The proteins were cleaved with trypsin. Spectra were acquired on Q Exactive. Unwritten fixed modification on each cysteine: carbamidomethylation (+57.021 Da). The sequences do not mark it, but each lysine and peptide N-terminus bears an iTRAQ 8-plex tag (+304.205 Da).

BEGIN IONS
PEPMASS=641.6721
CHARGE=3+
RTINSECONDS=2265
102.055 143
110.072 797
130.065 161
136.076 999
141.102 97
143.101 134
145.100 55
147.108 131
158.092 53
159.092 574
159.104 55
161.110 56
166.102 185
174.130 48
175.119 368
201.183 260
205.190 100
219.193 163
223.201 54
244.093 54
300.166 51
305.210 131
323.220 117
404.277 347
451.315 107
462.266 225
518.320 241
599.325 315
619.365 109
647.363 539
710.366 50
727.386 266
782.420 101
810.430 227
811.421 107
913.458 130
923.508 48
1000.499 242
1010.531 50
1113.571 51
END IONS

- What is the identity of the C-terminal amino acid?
  Arginine, symbol R.

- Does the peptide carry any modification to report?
  No, there is none to report.

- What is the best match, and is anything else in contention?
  {"VNEYLSWQHSSIR": "firm, 99%"}

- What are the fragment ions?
    102.055 imm. E
  110.072 imm. H
  136.076 imm. Y
  158.092 y(1)-NH3
  159.092 imm. W
  175.119 y(1)
  244.093 int NE
  300.166 y(5)++
  305.210 cleaved tag
  404.277 b(1)
  462.266 y(4)
  518.320 b(2)
  599.325 y(5)
  619.365 a(3)
  647.363 b(3)
  710.366 y(6)-NH3
  727.386 y(6)
  810.430 b(4)
  913.458 y(7)
  923.508 b(5)
  1000.499 y(8)
  1010.531 b(6)
  1113.571 y(9)

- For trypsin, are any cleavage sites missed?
  Zero missed sites.